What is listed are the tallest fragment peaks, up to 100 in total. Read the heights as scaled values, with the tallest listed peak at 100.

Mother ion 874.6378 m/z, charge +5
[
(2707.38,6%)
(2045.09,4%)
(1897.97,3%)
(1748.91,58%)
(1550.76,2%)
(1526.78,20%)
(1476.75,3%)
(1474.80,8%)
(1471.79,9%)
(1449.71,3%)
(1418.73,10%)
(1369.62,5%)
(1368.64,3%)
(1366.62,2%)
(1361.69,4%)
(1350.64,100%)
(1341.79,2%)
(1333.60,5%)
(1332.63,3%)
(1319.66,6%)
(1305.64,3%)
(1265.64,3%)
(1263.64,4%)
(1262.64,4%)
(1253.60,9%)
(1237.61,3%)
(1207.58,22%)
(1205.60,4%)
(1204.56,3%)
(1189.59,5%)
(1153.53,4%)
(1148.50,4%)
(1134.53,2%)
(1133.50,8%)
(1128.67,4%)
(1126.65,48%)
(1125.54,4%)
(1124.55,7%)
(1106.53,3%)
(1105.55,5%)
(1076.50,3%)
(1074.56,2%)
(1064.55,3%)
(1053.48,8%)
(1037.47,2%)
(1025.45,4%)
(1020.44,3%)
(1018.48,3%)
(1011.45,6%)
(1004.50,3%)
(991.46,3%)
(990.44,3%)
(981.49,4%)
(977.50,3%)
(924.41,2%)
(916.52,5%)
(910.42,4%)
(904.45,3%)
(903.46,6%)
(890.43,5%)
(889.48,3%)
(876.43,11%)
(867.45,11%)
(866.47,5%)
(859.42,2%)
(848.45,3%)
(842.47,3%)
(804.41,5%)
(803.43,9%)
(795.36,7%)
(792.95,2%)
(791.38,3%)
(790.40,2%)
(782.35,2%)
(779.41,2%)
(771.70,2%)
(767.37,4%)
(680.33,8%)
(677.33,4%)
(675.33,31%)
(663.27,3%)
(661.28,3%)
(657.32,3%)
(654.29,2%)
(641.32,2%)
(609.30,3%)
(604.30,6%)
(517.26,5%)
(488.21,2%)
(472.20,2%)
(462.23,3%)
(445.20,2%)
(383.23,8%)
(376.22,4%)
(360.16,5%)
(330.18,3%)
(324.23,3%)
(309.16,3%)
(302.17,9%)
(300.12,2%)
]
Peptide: NKSDESPFDQWTVKPSPEHDSFQVIESKPLLKPSDTAGK
Match probability: 90%
Modified residues: none
Molecular formula: C194H298N50O65
Explained intensity: 23%
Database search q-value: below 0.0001
Precursor neutral mass: 4368.153 Da
Order taken from the database: N1-S3, E5-S6, P7-D9, W11-K14, P15-D20, S21-E26, S27-K28, P29-L30, P33-D35, T36-K39
What each peak is:
y11 1126.65
y7 675.33
y8 803.43
y25 2707.38
PFD internal 360.16
y9 916.52
b31^3 1189.59
b10 1148.50
y4 376.22
y19 2045.09
b9 1020.44
y7-H2O 657.32
SFQV internal 462.23
PLL internal 324.23
b6 661.28
b3 330.18
PSPEHD internal 663.27
y13 1341.79
b4 445.20
PSDTA internal 472.20
y29^3 1074.56
PSD internal 300.12
PFDQ internal 488.21

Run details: The sample was prepared from Schistosoma mansoni. Recorded for this sample: material: male head; time: adult, 45 days after mouse infection; sex: male. Enzyme used for proteolysis: trypsin.